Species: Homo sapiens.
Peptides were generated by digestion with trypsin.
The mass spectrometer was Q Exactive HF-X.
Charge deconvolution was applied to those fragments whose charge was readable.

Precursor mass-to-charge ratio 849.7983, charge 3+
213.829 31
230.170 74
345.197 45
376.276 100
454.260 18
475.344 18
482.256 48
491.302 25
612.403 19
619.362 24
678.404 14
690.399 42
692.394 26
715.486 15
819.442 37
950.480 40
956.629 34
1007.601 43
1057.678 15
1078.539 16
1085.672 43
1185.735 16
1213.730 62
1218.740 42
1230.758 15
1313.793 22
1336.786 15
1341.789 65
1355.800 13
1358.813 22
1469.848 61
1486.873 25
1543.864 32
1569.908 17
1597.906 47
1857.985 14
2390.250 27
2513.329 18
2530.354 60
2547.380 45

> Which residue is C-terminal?
Lysine (K)

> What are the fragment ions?
y1 +K[+229.1629] at 376.276, y2 +D at 491.302, y3 +Q at 619.362, y4 +A at 690.399, y5 +E at 819.442, y6 +M at 950.480, y7 +Q at 1078.539, b2 +[+229.1629]-QK[+229.1629] at 715.486, b4 +LQ at 956.629, b5 +E at 1085.672, b6 +Q at 1213.730, b7 +Q at 1341.789, b8 +Q at 1469.848, b9 +Q at 1597.906, b11 +ME at 1857.985, a5 at 1057.678, a6 at 1185.735, a7 at 1313.793, a9 at 1569.908, precursor at 2547.380, tag ion at 230.170

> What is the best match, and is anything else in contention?
[+229.1629]-QK[+229.1629]LQEQQQQMEAQDK[+229.1629]
Confidence: very high, 99%

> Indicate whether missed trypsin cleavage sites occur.
Yes; the enzyme missed 1, after K2.

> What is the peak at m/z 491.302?
The signal at m/z 491.302 corresponds to y2, namely the last 2 residues (DK), charge 1+.